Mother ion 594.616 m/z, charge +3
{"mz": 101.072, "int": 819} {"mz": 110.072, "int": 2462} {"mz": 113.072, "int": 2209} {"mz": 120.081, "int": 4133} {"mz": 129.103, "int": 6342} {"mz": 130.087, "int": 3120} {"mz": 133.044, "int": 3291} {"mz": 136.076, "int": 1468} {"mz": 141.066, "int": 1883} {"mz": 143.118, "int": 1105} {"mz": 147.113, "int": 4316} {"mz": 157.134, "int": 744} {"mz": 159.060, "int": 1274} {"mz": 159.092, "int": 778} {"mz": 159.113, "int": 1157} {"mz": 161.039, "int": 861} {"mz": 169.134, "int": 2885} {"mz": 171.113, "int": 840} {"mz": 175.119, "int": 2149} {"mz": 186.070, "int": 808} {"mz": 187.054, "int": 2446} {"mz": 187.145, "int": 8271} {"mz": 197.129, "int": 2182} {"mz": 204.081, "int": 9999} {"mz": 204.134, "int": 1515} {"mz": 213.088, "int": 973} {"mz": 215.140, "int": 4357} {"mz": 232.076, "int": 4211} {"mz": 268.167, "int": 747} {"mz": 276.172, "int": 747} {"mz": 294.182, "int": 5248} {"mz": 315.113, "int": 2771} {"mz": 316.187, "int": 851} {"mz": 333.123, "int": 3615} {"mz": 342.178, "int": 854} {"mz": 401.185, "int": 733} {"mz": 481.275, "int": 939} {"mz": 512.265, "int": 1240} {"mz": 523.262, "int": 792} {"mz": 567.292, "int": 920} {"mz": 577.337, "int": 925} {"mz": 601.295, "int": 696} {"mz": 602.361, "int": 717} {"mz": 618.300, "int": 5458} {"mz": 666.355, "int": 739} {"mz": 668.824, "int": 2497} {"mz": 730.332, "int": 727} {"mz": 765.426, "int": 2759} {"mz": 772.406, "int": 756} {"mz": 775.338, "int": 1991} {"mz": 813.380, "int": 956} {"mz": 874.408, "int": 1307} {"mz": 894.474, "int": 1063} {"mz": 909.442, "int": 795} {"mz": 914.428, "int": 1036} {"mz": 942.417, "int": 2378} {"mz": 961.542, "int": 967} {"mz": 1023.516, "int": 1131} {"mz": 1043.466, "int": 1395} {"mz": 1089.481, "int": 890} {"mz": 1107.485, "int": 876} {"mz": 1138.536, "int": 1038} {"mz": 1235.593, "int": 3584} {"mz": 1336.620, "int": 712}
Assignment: C[Carbamidomethyl]ATITPDESRVEEFK
Match probability: 99%
PTMs: carbamidomethylation on C1
Calculated monoisotopic mass: 1780.8302 Da
Bond coverage: 9 of 14
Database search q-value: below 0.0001
From protein: Isocitrate dehydrogenase [NADP] (tca-5, V5ILI1)
Protein positions: 125-139
Species: Neurospora crassa
Observed mass: 1780.826 Da
Order not shown by the fragments: C1-A2, S9-E13
Identified fragments: 204.081: a(2) | 187.145: internal-TI-28 | 129.103: y(1)-18 | 618.300: y(10)^2 | 294.182: y(2) | 215.140: internal-TI | 147.113: y(1) | 232.076: b(2) | 120.081: immonium F | 333.123: b(3) | 1235.593: y(10) | 133.044: a(1) | 130.087: y(1)-17 | 315.113: b(3)-18 | 668.824: y(11)^2 | 197.129: internal-TI-18 | 512.265: y(8)^2 | 1023.516: y(8) | 894.474: y(7) | 1138.536: y(9) | 213.088: internal-PD | 316.187: internal-TIT | 276.172: y(2)-18

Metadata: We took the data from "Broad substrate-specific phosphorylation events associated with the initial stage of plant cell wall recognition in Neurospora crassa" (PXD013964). This sample is of Neurospora crassa origin. The digesting enzyme was trypsin. Source instrument: Q Exactive.